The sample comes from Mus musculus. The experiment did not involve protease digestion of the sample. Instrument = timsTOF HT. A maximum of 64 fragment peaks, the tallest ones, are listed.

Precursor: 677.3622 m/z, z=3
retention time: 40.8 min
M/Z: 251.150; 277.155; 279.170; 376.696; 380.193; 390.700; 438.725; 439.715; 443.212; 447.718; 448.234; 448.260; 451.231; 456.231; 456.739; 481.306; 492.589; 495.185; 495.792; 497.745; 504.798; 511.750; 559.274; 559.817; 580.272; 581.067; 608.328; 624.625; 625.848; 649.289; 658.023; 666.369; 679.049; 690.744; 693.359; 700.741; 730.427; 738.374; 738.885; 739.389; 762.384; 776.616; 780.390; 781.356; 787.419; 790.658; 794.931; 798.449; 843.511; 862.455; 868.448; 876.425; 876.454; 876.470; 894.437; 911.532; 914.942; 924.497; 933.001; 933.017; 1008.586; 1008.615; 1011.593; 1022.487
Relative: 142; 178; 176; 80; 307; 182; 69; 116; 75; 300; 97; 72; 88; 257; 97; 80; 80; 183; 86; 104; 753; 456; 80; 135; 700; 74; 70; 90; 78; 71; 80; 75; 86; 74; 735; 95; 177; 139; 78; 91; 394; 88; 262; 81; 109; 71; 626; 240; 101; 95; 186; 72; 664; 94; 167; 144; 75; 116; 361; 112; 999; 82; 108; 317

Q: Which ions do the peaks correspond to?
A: y2 +LF 279.170; y6 798.449; y7 +L 911.532; y8 +P 1008.586; y8(2+) 504.798; y10(2+) +NQ 625.848; b2 +IH 251.150; b3 +E 380.193; b4 +A 451.231; b5 +E 580.272; b6 +I 693.359; b7 +S 780.390; b7(2+) 390.700; b8 +N 894.437; b8(2+) 447.718; b9 +Q 1022.487; b9(2+) 511.750; b13(2+) 738.374; b14(2+) +L 794.931; b15(2+) +Y 876.454; b16(2+) +L 933.001; y8-18(2+) 495.792; y9-18(2+) 559.817; b7-18 762.384; b8-18 876.425; b16-17(2+) 924.497; int LY 277.155; int EAEI 443.212; int PLSRLY 730.427

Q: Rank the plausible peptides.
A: IHEAEISNQPLSRLYLF
Chance of being right: 99%
Runners-up: none

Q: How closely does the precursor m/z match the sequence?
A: Theoretical m/z 677.3617; mass error +0.7 ppm.